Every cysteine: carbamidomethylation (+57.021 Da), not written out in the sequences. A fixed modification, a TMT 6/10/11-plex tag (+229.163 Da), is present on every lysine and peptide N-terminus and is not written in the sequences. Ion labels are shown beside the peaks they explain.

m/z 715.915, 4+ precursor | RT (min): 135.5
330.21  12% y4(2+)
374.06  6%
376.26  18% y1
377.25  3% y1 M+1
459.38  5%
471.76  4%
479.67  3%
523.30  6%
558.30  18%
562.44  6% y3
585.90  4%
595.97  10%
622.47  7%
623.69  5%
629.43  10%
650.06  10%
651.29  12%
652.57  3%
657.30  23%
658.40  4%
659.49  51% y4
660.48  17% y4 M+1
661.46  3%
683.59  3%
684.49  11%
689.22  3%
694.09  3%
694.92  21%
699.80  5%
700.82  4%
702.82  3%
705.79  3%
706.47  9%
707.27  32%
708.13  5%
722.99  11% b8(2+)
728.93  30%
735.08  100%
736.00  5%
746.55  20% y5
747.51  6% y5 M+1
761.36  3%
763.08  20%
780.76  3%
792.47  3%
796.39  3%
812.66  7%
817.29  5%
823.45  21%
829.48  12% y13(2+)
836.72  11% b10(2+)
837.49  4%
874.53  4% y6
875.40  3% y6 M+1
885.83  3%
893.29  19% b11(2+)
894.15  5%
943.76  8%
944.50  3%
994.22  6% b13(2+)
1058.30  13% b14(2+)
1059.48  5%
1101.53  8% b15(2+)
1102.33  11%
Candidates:
* KEQMIDLQNLLTTQSPSVK [near certain]
Modifications: only the fixed ones | Theoretical neutral mass: 2859.6348 Da | Cleavages seen: 9 of 18 | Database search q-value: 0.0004 | Protein's organism: Homo sapiens | Precursor neutral mass: 2859.631 Da | Residues the ladder does not order: K1-D6, L7-Q8, N9-L10, S17-V18

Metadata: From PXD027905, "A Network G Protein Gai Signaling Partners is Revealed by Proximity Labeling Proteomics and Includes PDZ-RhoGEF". The sample was obtained from Homo sapiens. The sample was digested using trypsin. Instrument and fragmentation method: Orbitrap Fusion, CID. Fragment m/z values are accurate only to about 0.5.